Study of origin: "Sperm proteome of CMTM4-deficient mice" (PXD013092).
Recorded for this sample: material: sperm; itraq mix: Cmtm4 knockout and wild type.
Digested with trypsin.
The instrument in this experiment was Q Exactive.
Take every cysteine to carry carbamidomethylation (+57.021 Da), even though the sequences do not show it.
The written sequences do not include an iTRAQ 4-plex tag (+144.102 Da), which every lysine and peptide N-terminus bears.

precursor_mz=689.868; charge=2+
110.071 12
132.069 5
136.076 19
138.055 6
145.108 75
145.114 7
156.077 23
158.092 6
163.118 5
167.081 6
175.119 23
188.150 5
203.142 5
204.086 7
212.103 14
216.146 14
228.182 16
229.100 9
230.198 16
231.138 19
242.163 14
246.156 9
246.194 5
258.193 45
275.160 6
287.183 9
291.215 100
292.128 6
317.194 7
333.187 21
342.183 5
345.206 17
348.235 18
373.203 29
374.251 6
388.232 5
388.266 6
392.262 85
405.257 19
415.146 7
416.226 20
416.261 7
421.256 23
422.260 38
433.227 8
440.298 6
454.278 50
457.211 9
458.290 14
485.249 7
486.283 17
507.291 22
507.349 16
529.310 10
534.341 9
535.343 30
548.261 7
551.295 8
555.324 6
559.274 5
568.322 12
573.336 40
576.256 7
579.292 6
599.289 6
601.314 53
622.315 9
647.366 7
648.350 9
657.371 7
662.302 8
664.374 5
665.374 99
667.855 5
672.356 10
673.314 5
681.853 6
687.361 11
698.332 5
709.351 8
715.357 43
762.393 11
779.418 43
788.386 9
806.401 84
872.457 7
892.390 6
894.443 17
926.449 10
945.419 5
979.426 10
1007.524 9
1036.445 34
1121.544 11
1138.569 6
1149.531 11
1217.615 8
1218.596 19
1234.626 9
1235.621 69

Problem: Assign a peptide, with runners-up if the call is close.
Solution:
* ILSDPSDDTK, probability 99%

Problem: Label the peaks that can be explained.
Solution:
291.215: y_1
392.262: y_2
507.291: y_3
622.315: y_4
709.351: y_5
806.401: y_6
1121.544: y_9
258.193: b_1
573.336: b_4
374.251: y_2-H2O
788.386: y_6-H2O
440.298: b_3-H2O
555.324: b_4-H2O
230.198: a_1
415.146: internal DPSD
145.108: intact tag

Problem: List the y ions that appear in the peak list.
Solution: y1, y2, y3, y4, y5, y6 and y9.

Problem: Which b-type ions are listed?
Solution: b1 and b4.